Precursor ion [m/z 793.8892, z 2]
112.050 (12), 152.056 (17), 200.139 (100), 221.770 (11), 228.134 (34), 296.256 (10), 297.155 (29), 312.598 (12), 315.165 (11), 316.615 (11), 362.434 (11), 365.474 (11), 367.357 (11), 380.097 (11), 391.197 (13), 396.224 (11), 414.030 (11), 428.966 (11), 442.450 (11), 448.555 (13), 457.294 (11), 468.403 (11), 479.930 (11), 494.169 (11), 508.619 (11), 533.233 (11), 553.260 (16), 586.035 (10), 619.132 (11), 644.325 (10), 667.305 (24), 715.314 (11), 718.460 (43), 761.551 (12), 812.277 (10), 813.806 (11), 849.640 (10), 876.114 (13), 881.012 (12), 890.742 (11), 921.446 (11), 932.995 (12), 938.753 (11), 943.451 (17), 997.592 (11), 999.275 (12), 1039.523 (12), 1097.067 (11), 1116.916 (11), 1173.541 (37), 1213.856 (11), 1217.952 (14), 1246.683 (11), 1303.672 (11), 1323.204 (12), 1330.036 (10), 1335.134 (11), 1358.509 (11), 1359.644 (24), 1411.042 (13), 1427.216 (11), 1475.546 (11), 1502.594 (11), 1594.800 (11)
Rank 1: NISVTEYLNYEGGK (confidence 90%)
Backbone bonds with an ion: 6 of 13 | Taxon: Chlamydomonas reinhardtii
Interpreted peaks: 553.260 is y_5 | 667.305 is y_6 | 943.451 is y_8 | 1173.541 is y_10 | 1359.644 is y_12 | 228.134 is b_2 | 315.165 is b_3 | 644.325 is b_6 | 297.155 is b_3-H2O | 396.224 is b_4-H2O | 200.139 is a_2 | 391.197 is internal-YLN

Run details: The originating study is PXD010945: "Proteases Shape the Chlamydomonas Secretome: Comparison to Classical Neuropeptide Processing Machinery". The analysed material came from Chlamydomonas reinhardtii. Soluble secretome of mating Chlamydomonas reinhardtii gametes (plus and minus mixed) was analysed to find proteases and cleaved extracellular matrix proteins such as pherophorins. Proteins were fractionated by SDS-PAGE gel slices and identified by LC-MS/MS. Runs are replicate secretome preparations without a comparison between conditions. Sample conditions: material: soluble secretome of mating gametes; extract: SDS-PAGE gel slice, tryptic digest. The sample was digested using trypsin. MS instrument: Orbitrap Fusion.